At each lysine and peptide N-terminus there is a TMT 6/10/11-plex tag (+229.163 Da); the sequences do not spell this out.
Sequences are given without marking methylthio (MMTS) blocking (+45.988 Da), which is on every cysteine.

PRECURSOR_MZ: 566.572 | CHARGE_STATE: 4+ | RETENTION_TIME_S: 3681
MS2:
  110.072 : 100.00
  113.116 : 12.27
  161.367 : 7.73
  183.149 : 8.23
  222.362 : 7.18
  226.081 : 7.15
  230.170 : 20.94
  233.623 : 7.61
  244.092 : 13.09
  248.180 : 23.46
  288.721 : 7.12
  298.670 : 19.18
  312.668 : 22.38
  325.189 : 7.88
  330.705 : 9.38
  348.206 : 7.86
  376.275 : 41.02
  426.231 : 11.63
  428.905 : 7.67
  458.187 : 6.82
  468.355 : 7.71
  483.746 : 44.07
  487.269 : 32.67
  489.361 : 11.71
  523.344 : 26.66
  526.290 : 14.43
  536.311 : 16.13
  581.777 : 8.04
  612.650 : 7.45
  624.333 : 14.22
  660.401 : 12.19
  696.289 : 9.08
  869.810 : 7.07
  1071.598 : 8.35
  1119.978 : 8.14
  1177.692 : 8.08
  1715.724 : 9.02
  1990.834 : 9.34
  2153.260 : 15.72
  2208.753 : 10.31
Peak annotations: 376.275: y1 +K | 523.344: y2 +F | 660.401: y3 +H | 330.705: y3++ | 536.311: y7++ | 487.269: b2 +EQ | 624.333: b3 +H | 312.668: b3++ | 426.231: b5++ +VQ | 483.746: b6++ +D | 244.092: internal QD | 325.189: internal PIN | 110.072: imm H | 230.170: whole tag
Rank 1: EQHVQDIIPINSHFK, near certain, 99%
PTMs: only the fixed ones; Bond coverage: 8 of 14; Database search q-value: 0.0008; Source protein: Inositol polyphosphate 5-phosphatase OCRL (OCRL, A0A5F9C3F3); Residues: 49-63; Taxon: Oryctolagus cuniculus; Residues whose order the peaks leave open: E1-Q2, V4-Q5, P9-S12

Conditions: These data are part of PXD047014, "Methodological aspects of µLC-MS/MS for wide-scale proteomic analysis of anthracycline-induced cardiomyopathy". Species: Oryctolagus cuniculus. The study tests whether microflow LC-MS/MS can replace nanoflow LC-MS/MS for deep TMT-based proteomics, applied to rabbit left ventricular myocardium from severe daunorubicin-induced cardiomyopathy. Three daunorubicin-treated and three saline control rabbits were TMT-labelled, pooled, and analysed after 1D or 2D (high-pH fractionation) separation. Protease used: trypsin. The spectra come from Q Exactive, and fragmentation was by HCD.